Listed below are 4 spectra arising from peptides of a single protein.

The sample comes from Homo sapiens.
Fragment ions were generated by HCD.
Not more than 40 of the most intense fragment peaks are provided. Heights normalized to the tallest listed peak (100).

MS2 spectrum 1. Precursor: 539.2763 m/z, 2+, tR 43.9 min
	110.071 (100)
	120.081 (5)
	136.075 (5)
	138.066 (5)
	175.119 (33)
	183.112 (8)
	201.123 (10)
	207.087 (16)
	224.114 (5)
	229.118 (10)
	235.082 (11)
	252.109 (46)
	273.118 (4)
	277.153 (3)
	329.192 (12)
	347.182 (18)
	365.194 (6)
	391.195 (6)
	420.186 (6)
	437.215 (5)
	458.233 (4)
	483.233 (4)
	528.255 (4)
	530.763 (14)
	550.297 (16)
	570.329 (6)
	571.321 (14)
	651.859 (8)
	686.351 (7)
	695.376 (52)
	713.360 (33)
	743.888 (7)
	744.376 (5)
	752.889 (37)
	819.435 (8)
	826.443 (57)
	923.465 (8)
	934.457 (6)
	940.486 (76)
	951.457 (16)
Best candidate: HNLYLFDR 0.99
Assigned peaks:
m/z 110.071: imm H
m/z 120.081: imm F
m/z 136.075: imm Y
m/z 175.119: y1
m/z 224.114: a2
m/z 235.082: b2-17
m/z 252.109: b2
m/z 273.118: y2-17
m/z 277.153: internal LY
m/z 347.182: b3-18
m/z 365.194: b3
m/z 391.195: internal NLY
m/z 420.186: y3-17
m/z 437.215: y3
m/z 528.255: b4
m/z 530.763: precursor-17^2
m/z 550.297: y4
m/z 713.360: y5
m/z 826.443: y6
m/z 923.465: y7-17
m/z 940.486: y7

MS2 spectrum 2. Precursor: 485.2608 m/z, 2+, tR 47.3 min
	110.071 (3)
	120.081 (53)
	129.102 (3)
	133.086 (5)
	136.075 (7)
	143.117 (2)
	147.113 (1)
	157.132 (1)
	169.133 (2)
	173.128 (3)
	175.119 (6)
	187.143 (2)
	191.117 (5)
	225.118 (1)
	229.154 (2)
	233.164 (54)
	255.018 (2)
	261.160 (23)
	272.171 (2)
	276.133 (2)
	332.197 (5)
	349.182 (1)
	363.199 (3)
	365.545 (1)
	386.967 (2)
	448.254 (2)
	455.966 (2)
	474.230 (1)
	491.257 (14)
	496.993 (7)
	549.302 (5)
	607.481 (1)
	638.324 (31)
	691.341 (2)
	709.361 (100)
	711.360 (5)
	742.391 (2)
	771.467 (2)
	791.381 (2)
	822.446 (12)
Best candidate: FLAFQTSR 0.99
Assigned peaks:
m/z 120.081: imm F
m/z 175.119: y1
m/z 233.164: a2
m/z 261.160: b2
m/z 276.133: internal FQ
m/z 332.197: b3
m/z 363.199: y3
m/z 474.230: y4-17
m/z 491.257: y4
m/z 638.324: y5
m/z 691.341: b6-17
m/z 709.361: y6
m/z 822.446: y7

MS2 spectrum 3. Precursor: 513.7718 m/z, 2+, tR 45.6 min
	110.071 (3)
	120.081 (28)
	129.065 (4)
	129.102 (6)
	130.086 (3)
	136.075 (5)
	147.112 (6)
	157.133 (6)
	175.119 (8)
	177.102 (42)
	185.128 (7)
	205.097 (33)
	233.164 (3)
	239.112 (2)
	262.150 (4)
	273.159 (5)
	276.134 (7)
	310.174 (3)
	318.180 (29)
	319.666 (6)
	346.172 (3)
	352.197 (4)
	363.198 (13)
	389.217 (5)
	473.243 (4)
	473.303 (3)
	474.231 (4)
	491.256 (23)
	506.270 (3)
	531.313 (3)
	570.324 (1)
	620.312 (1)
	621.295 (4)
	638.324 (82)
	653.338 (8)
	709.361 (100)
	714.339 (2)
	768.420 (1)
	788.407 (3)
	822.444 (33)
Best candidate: GFLAFQTSR 0.99
Assigned peaks:
m/z 120.081: imm F
m/z 157.133: internal LA-28
m/z 175.119: y1
m/z 177.102: a2
m/z 185.128: internal LA
m/z 205.097: b2
m/z 262.150: y2
m/z 276.134: internal FQ
m/z 318.180: b3
m/z 319.666: y5^2
m/z 346.172: y3-17
m/z 363.198: y3
m/z 389.217: b4
m/z 473.243: y4-18
m/z 474.231: y4-17
m/z 491.256: y4
m/z 620.312: y5-18
m/z 621.295: y5-17
m/z 638.324: y5
m/z 709.361: y6
m/z 822.444: y7

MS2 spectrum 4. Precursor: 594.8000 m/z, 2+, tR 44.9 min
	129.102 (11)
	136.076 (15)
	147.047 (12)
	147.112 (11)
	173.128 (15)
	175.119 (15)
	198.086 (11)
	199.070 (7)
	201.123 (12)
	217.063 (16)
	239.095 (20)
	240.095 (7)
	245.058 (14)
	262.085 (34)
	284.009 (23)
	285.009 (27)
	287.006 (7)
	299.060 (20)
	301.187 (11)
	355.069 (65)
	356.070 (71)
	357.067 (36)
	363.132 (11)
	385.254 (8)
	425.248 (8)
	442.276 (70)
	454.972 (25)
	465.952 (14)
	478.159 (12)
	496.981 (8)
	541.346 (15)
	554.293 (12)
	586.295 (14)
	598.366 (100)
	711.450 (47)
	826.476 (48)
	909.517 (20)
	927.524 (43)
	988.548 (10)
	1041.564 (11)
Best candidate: M[+15.9949]NTDLGVGPIR 0.90
Assigned peaks:
m/z 175.119: y1
m/z 198.086: b2-64
m/z 245.058: b2-17
m/z 262.085: b2
m/z 363.132: b3
m/z 385.254: y3
m/z 425.248: y4-17
m/z 442.276: y4
m/z 478.159: b4
m/z 541.346: y5
m/z 586.295: precursor-17^2
m/z 598.366: y6
m/z 711.450: y7
m/z 826.476: y8
m/z 909.517: y9-18
m/z 927.524: y9
m/z 1041.564: y10

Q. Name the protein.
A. Trafficking protein particle complex subunit 1 (TRAPPC1, Q9Y5R8).

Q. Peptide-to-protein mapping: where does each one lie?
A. HNLYLFDR (4-11), GFLAFQTSR (60-68), FLAFQTSR (61-68), MNTDLGVGPIR (84-94).

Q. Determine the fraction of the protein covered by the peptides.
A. That is 28 of 145 residues, so 19%.